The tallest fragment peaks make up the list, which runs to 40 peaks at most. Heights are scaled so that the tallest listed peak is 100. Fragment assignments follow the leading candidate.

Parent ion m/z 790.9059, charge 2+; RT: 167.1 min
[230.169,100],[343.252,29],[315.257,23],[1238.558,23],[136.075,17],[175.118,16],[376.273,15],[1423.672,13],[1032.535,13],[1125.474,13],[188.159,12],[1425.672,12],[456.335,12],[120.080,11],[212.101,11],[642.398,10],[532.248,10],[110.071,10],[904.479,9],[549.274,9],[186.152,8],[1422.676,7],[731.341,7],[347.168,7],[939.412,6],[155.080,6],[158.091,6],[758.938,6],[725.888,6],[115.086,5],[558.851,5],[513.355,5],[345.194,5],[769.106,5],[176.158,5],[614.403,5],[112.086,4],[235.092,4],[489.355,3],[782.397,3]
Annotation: 112.086 is immonium R-NH3, 136.075 is immonium Y, 155.080 is int PG, 158.091 is y1-NH3, 175.118 is y1, 212.101 is int PGG, 230.169 is tag ion, 315.257 is a1, 343.252 is b1, 456.335 is b2, 513.355 is b3, 532.248 is y5-NH3, 549.274 is y5, 614.403 is a4, 642.398 is b4, 782.397 is p-NH3++, 904.479 is b6, 939.412 is y8, 1032.535 is b7, 1125.474 is y10, 1238.558 is y11
Top candidate: [+229.1629]-ILGEC[+45.9877]LQPGGYR 0.99
Elemental formula: C66[13C]4H114N17[15N]O19S2
Theoretical neutral mass: 1579.8054 Da
Error: -5.1 ppm
Matched intensity: 69%
Bonds covered: 7 of 11
Source protein: Squalene monooxygenase (Sqle, P52020)
Species: Rattus norvegicus
Residues the ladder does not order: C5-L6, P8-Y11

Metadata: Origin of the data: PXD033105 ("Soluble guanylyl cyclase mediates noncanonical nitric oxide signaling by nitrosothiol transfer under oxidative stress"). The study's record names Mus musculus and Rattus norvegicus. Peptides were generated by digestion with trypsin. Which instrument? Q Exactive HF.